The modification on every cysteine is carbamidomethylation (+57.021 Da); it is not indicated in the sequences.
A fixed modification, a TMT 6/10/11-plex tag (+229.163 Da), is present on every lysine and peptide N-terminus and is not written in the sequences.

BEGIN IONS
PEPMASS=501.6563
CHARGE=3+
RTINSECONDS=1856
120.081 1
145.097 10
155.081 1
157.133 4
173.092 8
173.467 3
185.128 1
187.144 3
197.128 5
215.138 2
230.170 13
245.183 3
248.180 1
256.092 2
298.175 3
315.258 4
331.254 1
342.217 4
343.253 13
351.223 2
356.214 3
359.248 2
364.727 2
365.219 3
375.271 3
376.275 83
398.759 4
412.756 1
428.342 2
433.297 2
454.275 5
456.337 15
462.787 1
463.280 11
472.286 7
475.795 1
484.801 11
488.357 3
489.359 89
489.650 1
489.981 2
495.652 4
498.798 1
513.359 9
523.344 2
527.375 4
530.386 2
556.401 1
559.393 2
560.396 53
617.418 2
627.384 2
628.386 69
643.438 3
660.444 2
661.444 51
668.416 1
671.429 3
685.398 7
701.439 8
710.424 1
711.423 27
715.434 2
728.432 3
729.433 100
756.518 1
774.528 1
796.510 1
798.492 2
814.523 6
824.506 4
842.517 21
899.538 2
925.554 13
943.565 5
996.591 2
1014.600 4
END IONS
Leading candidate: IIGDTLTALK
Assignment confidence: 99%
Modified residues: only the fixed ones
Molecular formula: C63[13C]8H125N13[15N]2O19
From protein: Alpha-keto ester reductase-like protein (CTHT_0006030, G0RYA8)
Protein's organism: Chaetomium thermophilum
Observed mass: 1501.947 Da
Marked peaks:
| m/z | ion |
|---|---|
| 376.275 | y1 |
| 489.359 | y2 |
| 245.183 | y2++ |
| 560.396 | y3 |
| 661.444 | y4 |
| 774.528 | y5 |
| 343.253 | b1 |
| 456.337 | b2 |
| 513.359 | b3 |
| 628.386 | b4 |
| 729.433 | b5 |
| 842.517 | b6 |
| 943.565 | b7 |
| 1014.600 | b8 |
| 359.248 | y1-NH3 |
| 643.438 | y4-H2O |
| 756.518 | y5-H2O |
| 711.423 | b5-H2O |
| 824.506 | b6-H2O |
| 925.554 | b7-H2O |
| 996.591 | b8-H2O |
| 315.258 | a1 |
| 428.342 | a2 |
| 701.439 | a5 |
| 814.523 | a6 |
| 495.652 | prec-H2O+++ |
| 145.097 | internal-TA-CO |
| 155.081 | internal-TA-H2O |
| 157.133 | internal-AL-CO |
| 173.092 | internal-TA |
| 185.128 | internal-AL |
| 187.144 | internal-TL-CO |
| 197.128 | internal-TL-H2O |
| 215.138 | internal-TL |
| 230.170 | tag ion |

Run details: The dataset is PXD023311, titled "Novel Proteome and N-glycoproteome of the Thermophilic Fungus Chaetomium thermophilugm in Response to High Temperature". Organism of origin: Thermochaetoides thermophila. Conditions of this sample: strain: CGMCC 3.17990; material: mycelium; medium: CCM medium; time: 3 days growth; temperature: 30, 50 and 55 °C mixed in one TMT set; fraction: 1. Enzyme used for proteolysis: trypsin. Acquired on Q Exactive Plus with HCD.